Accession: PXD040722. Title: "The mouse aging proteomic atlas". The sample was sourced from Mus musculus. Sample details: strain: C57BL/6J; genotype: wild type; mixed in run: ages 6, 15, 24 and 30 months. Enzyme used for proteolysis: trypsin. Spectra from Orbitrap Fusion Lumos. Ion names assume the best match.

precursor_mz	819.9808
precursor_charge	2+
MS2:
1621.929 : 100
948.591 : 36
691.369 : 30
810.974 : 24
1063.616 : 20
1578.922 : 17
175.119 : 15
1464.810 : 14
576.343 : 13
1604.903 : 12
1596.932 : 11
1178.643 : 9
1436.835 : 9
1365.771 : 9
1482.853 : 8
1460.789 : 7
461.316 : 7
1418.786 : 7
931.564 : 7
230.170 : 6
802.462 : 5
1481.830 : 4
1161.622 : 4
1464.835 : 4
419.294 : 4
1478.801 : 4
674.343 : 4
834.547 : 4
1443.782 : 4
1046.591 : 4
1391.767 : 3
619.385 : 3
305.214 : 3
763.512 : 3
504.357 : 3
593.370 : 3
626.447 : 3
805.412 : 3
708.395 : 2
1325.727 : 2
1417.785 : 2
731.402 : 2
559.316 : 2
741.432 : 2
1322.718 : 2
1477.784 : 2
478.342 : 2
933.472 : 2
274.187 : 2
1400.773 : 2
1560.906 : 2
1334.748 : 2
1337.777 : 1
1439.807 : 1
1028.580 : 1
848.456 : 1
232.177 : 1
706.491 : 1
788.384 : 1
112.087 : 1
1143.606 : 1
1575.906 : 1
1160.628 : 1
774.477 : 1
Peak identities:
948.59	y(6)
691.37	b(3)
810.97	precursor-H2O++
1063.62	y(7)
175.12	y(1)
576.34	b(2)
1178.64	y(8)
1365.77	b(7)
461.32	b(1)
931.56	y(6)-NH3
1161.62	y(8)-NH3
1464.84	b(8)
674.34	b(3)-NH3
834.55	y(5)
1046.59	y(7)-NH3
305.21	intact tag
763.51	y(4)
805.41	b(4)
559.32	b(2)-NH3
933.47	b(6)
274.19	y(2)
1337.78	a(7)
706.49	y(3)
788.38	b(4)-NH3
112.09	immonium R-NH3
1160.63	y(8)-H2O
Putative peptide: [TMTpro]-RDDNAGK[TMTpro]VR
Certainty: 99%
Competing matches: nothing close
Elemental formula: C56[13C]14H121N19[15N]4O21
Calculated monoisotopic mass: 1637.9458 Da
Precursor error: +0.7 ppm
Intensity explained: 45%
Backbone bonds with an ion: 8 of 8
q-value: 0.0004
Protein: Meprin A subunit alpha (Mep1a, P28825)
Protein's organism: Mus musculus
Measured neutral mass: 1637.947 Da
Order not shown by the fragments: none